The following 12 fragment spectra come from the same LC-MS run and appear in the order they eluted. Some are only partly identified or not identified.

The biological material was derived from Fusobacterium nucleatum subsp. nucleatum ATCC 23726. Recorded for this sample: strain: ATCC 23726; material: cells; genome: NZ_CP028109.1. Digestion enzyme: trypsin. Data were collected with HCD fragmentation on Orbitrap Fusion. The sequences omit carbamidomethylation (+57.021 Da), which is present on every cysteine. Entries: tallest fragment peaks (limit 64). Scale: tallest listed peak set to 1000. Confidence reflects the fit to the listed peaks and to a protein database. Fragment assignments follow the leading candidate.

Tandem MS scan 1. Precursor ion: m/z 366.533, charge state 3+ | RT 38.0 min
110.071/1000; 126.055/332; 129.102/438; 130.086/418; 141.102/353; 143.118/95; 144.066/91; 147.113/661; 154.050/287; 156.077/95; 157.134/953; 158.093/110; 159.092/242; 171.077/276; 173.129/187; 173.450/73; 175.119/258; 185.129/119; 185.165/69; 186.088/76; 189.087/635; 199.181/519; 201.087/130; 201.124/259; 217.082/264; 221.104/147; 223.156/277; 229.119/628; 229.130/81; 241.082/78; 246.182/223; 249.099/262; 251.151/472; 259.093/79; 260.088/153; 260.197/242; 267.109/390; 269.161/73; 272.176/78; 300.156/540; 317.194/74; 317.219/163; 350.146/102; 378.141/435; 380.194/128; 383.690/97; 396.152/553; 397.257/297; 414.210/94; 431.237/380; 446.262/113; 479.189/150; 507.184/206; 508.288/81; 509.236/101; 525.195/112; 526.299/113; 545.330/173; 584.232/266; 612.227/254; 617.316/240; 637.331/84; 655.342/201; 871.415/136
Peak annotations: 147.113 y1 | 260.197 y2 | 397.257 y3 | 526.299 y4 | 655.342 y5 | 871.415 y7 | 129.102 y1-H2O | 130.086 y1-NH3 | 508.288 y4-H2O | 637.331 y5-H2O | 383.690 y6-H2O^2 | 199.181 a2 | 378.141 internal EEH-H2O | 380.194 internal EHL | 396.152 internal EEH | 509.236 internal EEHL | 525.195 internal EEEH | 110.071 imm H
Putative IDs:
  IISEEEHLK - 0.99
Monoisotopic mass: 1096.5764 Da
Explained intensity: 35%
Precursor neutral mass: 1096.577 Da
Residues the ladder does not order: S3-E4

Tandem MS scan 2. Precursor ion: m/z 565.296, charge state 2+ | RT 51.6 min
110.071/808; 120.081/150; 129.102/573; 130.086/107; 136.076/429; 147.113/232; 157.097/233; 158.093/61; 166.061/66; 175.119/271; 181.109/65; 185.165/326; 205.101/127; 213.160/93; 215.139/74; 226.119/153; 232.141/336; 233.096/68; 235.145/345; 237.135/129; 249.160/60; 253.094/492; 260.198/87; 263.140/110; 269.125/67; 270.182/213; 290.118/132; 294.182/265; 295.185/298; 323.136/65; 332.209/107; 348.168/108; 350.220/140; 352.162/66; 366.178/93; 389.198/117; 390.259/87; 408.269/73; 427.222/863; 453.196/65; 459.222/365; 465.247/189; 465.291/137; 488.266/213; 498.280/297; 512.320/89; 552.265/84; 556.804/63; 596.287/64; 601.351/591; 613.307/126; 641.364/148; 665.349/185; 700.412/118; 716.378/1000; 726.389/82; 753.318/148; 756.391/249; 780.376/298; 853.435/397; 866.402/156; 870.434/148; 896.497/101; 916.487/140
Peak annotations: 175.119 y1 | 453.196 y3 | 552.265 y4 | 665.349 y5 | 780.376 y6 | 459.222 y7^2 | 213.160 b2 | 350.220 b3 | 465.247 b4 | 158.093 y1-NH3 | 389.198 y3-CH4SO | 488.266 y4-CH4SO | 601.351 y5-CH4SO | 716.378 y6-CH4SO | 853.435 y7-CH4SO | 427.222 y7-CH4SO^2 | 332.209 b3-H2O | 185.165 a2 | 352.162 internal VHD | 366.178 internal HDL | 110.071 imm H
Putative IDs:
  LVHDLVM[Oxidation]MR - 0.50
  LVHDLVMM[Oxidation]R - 0.45
The fragments leave the site open.
Precursor neutral mass: 1128.577 Da

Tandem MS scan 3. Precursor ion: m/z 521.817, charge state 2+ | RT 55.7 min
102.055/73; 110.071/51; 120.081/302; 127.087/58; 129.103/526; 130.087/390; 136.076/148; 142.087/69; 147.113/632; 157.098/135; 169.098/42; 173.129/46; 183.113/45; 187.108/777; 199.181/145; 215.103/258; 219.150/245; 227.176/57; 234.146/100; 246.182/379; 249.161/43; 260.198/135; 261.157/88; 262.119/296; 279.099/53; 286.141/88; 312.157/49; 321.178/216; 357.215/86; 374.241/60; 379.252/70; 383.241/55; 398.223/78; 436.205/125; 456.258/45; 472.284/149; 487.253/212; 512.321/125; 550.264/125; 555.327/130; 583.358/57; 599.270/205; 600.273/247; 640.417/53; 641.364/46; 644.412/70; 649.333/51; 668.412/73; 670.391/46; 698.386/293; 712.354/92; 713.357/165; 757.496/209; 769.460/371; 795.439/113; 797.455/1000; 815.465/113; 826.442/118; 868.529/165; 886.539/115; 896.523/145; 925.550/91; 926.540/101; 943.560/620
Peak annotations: 147.113 y1 | 246.182 y2 | 644.412 y5 | 757.496 y6 | 379.252 y6^2 | 886.539 y7 | 943.560 y8 | 472.284 y8^2 | 157.098 b2 | 286.141 b3 | 555.327 b5 | 668.412 b6 | 797.455 b7 | 896.523 b8 | 130.087 y1-NH3 | 357.215 y3-H2O | 868.529 y7-H2O | 925.550 y8-H2O | 926.540 y8-NH3 | 129.103 a2 | 640.417 a6 | 769.460 a7 | 456.258 internal GEIR | 512.321 internal EIRL | 102.055 imm E
Putative IDs:
  VGEIRLEVK - 0.99
Monoisotopic mass: 1041.6182 Da
Explained intensity: 52%
Precursor neutral mass: 1041.619 Da
Residues the ladder does not order: none
Probable co-eluting peptide: DVIIYDSSK [z=2] - 215.103 b2 | 234.146 y2 | 321.178 y3 | 436.205 y4 | 599.270 y5 | 712.354 y6

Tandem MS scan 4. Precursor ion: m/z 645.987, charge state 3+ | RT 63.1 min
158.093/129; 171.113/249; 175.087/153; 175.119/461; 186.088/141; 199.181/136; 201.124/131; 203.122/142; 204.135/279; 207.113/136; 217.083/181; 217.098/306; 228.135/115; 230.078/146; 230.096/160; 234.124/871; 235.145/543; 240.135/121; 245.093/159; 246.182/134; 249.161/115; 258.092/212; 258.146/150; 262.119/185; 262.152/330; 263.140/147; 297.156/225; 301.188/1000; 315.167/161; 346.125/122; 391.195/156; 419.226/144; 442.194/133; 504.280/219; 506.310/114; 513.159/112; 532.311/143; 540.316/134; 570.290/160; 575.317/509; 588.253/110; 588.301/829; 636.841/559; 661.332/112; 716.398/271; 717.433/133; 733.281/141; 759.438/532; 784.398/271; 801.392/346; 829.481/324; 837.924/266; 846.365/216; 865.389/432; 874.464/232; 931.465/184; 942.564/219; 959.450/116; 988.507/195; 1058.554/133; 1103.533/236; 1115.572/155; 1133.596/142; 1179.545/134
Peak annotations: 588.301 y5 | 716.398 y6 | 829.481 y7 | 942.564 y8 | 540.316 y9^2 | 837.924 y14^2 | 262.119 b2 | 258.146 y2-H2O | 570.290 y5-H2O | 575.317 y10-NH3^2 | 245.093 b2-NH3 | 234.124 a2 | 346.125 internal SEE | 442.194 internal PNTE
Putative IDs:
  NFSEEYSHIIKPNTEK - 0.90
Monoisotopic mass: 1934.9374 Da
Explained intensity: 28%
Precursor neutral mass: 1934.939 Da
Residues the ladder does not order: N1-F2, S3-S7, P12-K16
Probable co-eluting peptide: ANDNDLAALESR [z=2] - 175.119 y1 | 186.088 b2 | 262.152 y2 | 391.195 y3 | 504.280 y4 | 759.438 y7 | 874.464 y8 | 988.507 y9 | 1103.533 y10

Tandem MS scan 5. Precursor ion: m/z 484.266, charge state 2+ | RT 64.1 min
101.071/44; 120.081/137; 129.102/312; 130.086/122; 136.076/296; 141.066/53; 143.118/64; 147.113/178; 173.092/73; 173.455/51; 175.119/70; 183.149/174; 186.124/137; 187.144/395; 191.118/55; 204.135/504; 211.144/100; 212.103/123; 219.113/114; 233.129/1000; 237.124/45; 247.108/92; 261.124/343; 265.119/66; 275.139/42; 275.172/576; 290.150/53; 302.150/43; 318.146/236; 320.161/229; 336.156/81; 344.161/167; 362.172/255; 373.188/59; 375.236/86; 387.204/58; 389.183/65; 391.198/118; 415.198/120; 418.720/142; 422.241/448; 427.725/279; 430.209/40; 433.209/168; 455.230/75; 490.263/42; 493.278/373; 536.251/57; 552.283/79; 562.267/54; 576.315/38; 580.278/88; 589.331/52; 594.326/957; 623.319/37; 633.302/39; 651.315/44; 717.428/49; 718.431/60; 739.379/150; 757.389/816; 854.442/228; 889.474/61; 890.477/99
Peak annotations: 147.113 y1 | 204.135 y2 | 275.172 y3 | 422.241 y4 | 493.278 y5 | 594.326 y6 | 757.389 y7 | 854.442 y8 | 427.725 y8^2 | 211.144 b2 | 129.102 y1-H2O | 130.086 y1-NH3 | 186.124 y2-H2O | 576.315 y6-H2O | 739.379 y7-H2O | 418.720 y8-H2O^2 | 183.149 a2 | 173.092 internal TA | 191.118 internal AF-CO | 219.113 internal AF | 233.129 internal PY-CO | 237.124 internal YT-CO | 247.108 internal YT-H2O | 261.124 internal PY | 265.119 internal YT | 290.150 internal AFA | 302.150 internal TAF-H2O | 318.146 internal YTA-H2O | 320.161 internal TAF | 336.156 internal YTA | 344.161 internal PYT-H2O | 362.172 internal PYT | 391.198 internal TAFA | 433.209 internal PYTA | 580.278 internal PYTAF | 651.315 internal PYTAFA | 120.081 imm F | 136.076 imm Y
Putative IDs:
  IPYTAFAGK - 0.99
Monoisotopic mass: 966.5175 Da
Explained intensity: 82%
Precursor neutral mass: 966.517 Da
Residues the ladder does not order: none

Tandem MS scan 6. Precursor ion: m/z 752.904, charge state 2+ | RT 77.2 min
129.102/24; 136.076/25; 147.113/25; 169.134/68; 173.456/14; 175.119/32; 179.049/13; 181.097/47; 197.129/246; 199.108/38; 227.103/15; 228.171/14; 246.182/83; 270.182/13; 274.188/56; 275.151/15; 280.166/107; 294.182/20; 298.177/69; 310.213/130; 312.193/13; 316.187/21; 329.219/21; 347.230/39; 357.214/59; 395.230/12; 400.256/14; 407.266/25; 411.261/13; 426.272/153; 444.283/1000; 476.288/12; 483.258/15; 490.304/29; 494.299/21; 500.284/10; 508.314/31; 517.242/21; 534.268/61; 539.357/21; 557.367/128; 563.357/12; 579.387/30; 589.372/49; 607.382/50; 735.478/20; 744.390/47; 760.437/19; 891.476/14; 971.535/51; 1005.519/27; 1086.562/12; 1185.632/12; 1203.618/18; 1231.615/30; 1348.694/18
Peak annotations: 175.119 y1 | 274.188 y2 | 500.284 y4 | 971.535 y8 | 1086.562 y9 | 1185.632 y10 | 1348.694 y11 | 534.268 b4 | 760.437 b6 | 891.476 b7 | 1005.519 b8 | 1231.615 b10 | 483.258 y4-NH3 | 517.242 b4-NH3 | 1203.618 a10 | 744.390 precursor-NH3^2 | 136.076 imm Y
Putative IDs:
  RYVDLIMNPEVR - 0.90
Monoisotopic mass: 1503.7868 Da
Explained intensity: 15%
Precursor neutral mass: 1503.793 Da
Residues the ladder does not order: P9-E10

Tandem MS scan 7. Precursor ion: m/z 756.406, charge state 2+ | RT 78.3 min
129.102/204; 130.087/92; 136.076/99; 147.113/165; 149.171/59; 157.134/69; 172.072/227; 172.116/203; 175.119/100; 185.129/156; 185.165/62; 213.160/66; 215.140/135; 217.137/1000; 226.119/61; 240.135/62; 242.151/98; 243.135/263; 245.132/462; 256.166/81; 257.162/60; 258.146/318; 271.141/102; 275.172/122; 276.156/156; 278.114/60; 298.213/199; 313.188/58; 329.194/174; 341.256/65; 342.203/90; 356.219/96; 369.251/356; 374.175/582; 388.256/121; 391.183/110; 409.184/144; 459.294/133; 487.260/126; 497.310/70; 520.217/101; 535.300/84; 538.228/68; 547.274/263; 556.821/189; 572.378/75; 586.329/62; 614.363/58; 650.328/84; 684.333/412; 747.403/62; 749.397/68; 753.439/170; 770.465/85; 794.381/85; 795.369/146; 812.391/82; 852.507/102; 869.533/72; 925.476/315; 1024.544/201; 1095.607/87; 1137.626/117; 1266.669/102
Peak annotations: 175.119 y1 | 329.194 y3 | 770.465 y7 | 869.533 y8 | 556.821 y10^2 | 172.072 b2 | 271.141 b3 | 753.439 y7-NH3 | 852.507 y8-NH3 | 1095.607 y10-NH3 | 747.403 precursor-H2O^2
Putative IDs:
  GNVEGWVSVVRPGR - 0.90
Monoisotopic mass: 1510.8005 Da
Explained intensity: 14%
Precursor neutral mass: 1510.797 Da
Residues the ladder does not order: G1-N2, G5-W6, S8-R11, P12-G13
Probable co-eluting peptide: MLELVLQHGVDEK [z=2] - 147.113 y1 | 245.132 b2 | 276.156 y2 | 374.175 b3 | 391.183 y3 | 487.260 b4 | 547.274 y5 | 586.329 b5 | 684.333 y6 | 812.391 y7 | 925.476 y8 | 1024.544 y9 | 1137.626 y10 | 1266.669 y11

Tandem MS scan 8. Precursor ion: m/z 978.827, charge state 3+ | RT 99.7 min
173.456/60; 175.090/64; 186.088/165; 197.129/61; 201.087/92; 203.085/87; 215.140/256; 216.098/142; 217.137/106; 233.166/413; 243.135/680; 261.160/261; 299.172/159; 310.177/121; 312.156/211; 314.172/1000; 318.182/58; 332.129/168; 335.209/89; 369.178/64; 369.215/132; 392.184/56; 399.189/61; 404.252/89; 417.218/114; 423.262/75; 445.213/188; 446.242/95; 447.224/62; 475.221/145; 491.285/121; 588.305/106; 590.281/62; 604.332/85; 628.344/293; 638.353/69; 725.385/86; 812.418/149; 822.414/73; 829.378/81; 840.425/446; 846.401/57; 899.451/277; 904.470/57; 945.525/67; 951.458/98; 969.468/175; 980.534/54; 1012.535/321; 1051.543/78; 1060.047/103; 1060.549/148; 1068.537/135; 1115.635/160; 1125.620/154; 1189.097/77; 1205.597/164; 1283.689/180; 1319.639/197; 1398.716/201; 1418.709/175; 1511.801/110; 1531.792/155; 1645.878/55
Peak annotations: 404.252 y4 | 491.285 y5 | 628.344 y6 | 840.425 y8 | 969.468 y9 | 1068.537 y10 | 1205.597 y11 | 1319.639 y12 | 1418.709 y13 | 1531.792 y14 | 904.470 y16^2 | 1060.047 y19^2 | 1189.097 y22^2 | 243.135 b2 | 314.172 b3 | 445.213 b4 | 822.414 y8-H2O | 951.458 y9-H2O | 1051.543 y19-NH3^2 | 215.140 a2 | 417.218 a4 | 175.090 internal AM-CO | 197.129 internal PV | 201.087 internal EA | 203.085 internal AM | 312.156 internal PVD | 332.129 internal EAM | 392.184 internal DYI | 399.189 internal SPVD | 475.221 internal PVDY | 588.305 internal PVDYI | 1060.549 y19^2 isotope
Putative IDs:
  IEAMIGNSPVDYIIVNHVEPDHSGSIK - 0.99
Monoisotopic mass: 2933.4593 Da
Explained intensity: 58%
Precursor neutral mass: 2933.459 Da
Residues the ladder does not order: I1-E2, G6-S8, P9-D11, Y12-I13, P20-D21, G24-K27

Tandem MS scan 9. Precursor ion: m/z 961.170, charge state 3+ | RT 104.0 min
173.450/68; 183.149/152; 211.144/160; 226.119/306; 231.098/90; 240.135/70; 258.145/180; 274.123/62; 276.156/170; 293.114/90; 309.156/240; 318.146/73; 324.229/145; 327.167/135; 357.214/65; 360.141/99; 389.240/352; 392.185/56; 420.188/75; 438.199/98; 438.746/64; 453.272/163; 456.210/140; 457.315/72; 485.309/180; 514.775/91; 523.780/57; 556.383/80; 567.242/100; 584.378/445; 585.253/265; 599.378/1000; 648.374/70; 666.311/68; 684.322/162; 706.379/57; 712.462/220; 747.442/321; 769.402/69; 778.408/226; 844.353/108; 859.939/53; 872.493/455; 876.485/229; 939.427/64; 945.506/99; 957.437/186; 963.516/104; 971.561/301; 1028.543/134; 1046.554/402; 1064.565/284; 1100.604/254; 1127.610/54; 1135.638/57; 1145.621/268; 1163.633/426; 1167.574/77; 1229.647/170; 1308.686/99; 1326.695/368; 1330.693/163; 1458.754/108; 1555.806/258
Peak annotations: 276.156 y2 | 389.240 y3 | 599.378 y5 | 712.462 y6 | 872.493 y7 | 971.561 y8 | 1100.604 y9 | 1229.647 y10 | 1330.693 y11 | 1458.754 y13 | 1555.806 y14 | 778.408 y14^2 | 859.939 y15^2 | 485.309 b5 | 584.378 b6 | 747.442 b7 | 876.485 b8 | 438.746 b8^2 | 963.516 b9 | 1064.565 b10 | 1163.633 b11 | 1326.695 b12 | 258.145 y2-H2O | 769.402 y14-H2O^2 | 945.506 b9-H2O | 1046.554 b10-H2O | 523.780 b10-H2O^2 | 1145.621 b11-H2O | 1308.686 b12-H2O | 457.315 a5 | 556.383 a6 | 1135.638 a11 | 183.149 internal LP-CO | 211.144 internal LP | 226.119 internal PGA | 231.098 internal TE | 274.123 internal CL | 293.114 internal YE | 318.146 internal YPG | 324.229 internal LPI | 327.167 internal PGAT | 357.214 internal GSIV | 360.141 internal TEE | 392.185 internal VYE | 453.272 internal PILE | 456.210 internal PGATE | 585.253 internal PGATEE
Putative IDs:
  KGSIVVYESTVYPGATEEVCLPILEK - 0.99
Monoisotopic mass: 2880.4831 Da
Explained intensity: 85%
Precursor neutral mass: 2880.488 Da
Residues the ladder does not order: K1-V5, G14-A15, P22-I23, E25-K26

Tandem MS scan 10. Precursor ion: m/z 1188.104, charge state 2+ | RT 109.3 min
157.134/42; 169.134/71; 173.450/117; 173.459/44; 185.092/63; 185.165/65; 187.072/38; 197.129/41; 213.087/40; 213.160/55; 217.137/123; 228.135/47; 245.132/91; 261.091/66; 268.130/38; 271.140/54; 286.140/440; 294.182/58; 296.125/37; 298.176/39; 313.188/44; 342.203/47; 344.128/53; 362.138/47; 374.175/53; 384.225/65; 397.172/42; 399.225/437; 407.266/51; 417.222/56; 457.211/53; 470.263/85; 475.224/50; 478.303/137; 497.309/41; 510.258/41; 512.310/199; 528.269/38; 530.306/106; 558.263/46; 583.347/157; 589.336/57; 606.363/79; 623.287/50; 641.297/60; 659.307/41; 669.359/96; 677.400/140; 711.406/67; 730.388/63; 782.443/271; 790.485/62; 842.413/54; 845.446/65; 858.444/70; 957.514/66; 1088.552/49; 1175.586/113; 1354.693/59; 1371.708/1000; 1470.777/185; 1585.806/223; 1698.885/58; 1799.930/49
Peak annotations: 417.222 y3 | 530.306 y4 | 730.388 y6 | 858.444 y7 | 957.514 y8 | 1088.552 y9 | 1175.586 y10 | 1371.708 y12 | 1470.777 y13 | 1585.806 y14 | 1698.885 y15 | 1799.930 y16 | 245.132 b2 | 374.175 b3 | 475.224 b4 | 1354.693 y12-NH3 | 457.211 b4-H2O | 558.263 b5-H2O | 659.307 b6-H2O | 217.137 a2 | 344.128 internal MET-H2O | 362.138 internal MET
Putative IDs:
  LMETTTIDVPVSMVQAEIQNR - 0.99
Monoisotopic mass: 2374.1872 Da
Explained intensity: 42%
Precursor neutral mass: 2374.193 Da
Residues the ladder does not order: L1-M2, P10-V11, A16-E17, Q19-R21

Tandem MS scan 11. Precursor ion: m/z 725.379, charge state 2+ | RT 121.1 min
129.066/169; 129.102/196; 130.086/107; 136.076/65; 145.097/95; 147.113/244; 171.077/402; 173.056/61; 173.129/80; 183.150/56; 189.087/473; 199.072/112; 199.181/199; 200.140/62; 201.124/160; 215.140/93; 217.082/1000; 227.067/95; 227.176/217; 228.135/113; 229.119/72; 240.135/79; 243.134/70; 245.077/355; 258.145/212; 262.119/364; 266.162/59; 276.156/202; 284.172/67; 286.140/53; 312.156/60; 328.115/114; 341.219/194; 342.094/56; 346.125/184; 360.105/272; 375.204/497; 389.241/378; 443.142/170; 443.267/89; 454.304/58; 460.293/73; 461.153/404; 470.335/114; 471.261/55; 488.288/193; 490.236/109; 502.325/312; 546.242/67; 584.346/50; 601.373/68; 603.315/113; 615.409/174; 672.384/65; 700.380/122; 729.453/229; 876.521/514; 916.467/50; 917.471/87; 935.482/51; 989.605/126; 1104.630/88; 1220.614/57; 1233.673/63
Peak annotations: 147.113 y1 | 276.156 y2 | 389.241 y3 | 502.325 y4 | 615.409 y5 | 729.453 y6 | 876.521 y7 | 989.605 y8 | 1104.630 y9 | 1233.673 y10 | 217.082 b2 | 346.125 b3 | 461.153 b4 | 129.102 y1-H2O | 130.086 y1-NH3 | 258.145 y2-H2O | 199.072 b2-H2O | 328.115 b3-H2O | 443.142 b4-H2O | 189.087 a2 | 199.181 internal LL-CO | 200.140 internal NL-CO | 201.124 internal DI-CO | 215.140 internal LE-CO | 227.067 internal DE-H2O | 227.176 internal LL | 228.135 internal NL | 229.119 internal DI | 243.134 internal LE | 245.077 internal DE | 262.119 internal FN | 341.219 internal NLL | 342.094 internal DED-H2O | 360.105 internal DED | 375.204 internal IFN | 454.304 internal NLLL | 488.288 internal IFNL
Putative IDs:
  TDEDIFNLLLEK - 0.50
  TDEDIFNILLEK - 0.50
I/L variants: identical fragment masses.
Precursor neutral mass: 1448.743 Da

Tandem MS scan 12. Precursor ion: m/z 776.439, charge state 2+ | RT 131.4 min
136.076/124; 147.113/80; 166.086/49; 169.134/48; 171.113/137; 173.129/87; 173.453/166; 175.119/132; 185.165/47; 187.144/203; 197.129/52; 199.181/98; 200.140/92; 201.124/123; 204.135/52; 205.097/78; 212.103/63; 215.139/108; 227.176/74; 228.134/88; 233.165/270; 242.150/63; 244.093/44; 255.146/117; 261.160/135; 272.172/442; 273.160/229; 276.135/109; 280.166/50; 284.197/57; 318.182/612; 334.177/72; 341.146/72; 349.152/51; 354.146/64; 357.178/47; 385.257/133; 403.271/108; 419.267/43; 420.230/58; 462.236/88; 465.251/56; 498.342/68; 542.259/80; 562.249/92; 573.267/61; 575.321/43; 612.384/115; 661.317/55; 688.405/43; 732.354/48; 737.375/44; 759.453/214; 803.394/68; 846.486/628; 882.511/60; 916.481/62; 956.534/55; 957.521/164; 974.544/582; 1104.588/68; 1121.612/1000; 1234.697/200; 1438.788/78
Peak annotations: 175.119 y1 | 272.172 y2 | 385.257 y3 | 498.342 y4 | 612.384 y5 | 759.453 y6 | 846.486 y7 | 974.544 y8 | 1121.612 y9 | 1234.697 y10 | 1438.788 y12 | 171.113 b2 | 318.182 b3 | 255.146 y2-NH3 | 956.534 y8-H2O | 957.521 y8-NH3 | 1104.588 y9-NH3 | 199.181 internal LL-CO | 200.140 internal NL-CO | 205.097 internal GF | 227.176 internal LL | 228.134 internal NL | 233.165 internal FI-CO | 261.160 internal FI | 276.135 internal FQ | 349.152 internal SFN | 462.236 internal SFNL | 465.251 internal GFIF
Putative IDs:
  IGFIFQSFNLLPR - 0.99
Monoisotopic mass: 1550.8609 Da
Explained intensity: 68%
Precursor neutral mass: 1550.863 Da
Residues the ladder does not order: none